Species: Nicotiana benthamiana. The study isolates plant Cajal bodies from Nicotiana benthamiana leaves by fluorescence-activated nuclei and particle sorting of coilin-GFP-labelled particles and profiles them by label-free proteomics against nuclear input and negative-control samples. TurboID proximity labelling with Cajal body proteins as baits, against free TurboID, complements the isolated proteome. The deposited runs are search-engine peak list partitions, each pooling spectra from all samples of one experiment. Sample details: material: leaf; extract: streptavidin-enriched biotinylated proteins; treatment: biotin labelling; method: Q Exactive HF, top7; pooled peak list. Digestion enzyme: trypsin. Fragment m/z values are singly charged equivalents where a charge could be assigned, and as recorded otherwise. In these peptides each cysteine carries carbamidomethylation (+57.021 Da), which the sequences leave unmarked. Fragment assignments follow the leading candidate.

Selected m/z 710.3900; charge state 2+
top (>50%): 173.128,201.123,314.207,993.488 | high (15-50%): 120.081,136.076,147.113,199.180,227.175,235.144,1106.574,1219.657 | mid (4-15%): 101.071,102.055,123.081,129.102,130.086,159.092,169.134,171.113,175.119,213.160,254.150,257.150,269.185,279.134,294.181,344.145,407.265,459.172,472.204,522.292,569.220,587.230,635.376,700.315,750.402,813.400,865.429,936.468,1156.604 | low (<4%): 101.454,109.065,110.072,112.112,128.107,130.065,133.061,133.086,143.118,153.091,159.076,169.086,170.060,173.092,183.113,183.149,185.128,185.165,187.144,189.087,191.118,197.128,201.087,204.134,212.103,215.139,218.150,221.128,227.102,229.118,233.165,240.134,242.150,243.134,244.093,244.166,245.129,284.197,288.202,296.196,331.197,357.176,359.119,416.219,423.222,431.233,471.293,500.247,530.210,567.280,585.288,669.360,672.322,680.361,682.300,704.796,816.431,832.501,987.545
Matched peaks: y1 +K 147.113 | y2 +F 294.181 | y3 +I 407.265 | y4 +D 522.292 | y5 +L 635.376 | y6 +D 750.402 | y7 +D 865.429 | y8 +A 936.468 | y9 +G 993.488 | y10 +L 1106.574 | y11 +L 1219.657 | b2 +TV 201.123 | b3 +L 314.207 | y1-H2O 129.102 | y1-NH3 130.086 | b2-H2O 183.113 | b3-H2O 296.196 | a2 173.128 | LG-CO internal 143.118 | LG internal 171.113 | VL-CO internal 185.165 | LL-CO internal 199.180 | VL internal 213.160 | LL internal 227.175 | DL internal 229.118 | LGA internal 242.150 | GAD internal 244.093 | LLG internal 284.197 | DDL internal 344.145 | LGAD internal 357.176 | GADD internal 359.119 | DDLD internal 459.172 | immonium F 120.081
Match: TVLLGADDLDIFK
How sure: firm
PTMs: none
Monoisotopic mass: 1418.7657 Da
Precursor error: -0.2 ppm
Share of listed intensity explained: 68%
Bonds covered: 11 of 12
Neutral mass: 1418.765 Da
Residues the ladder does not order: T1-V2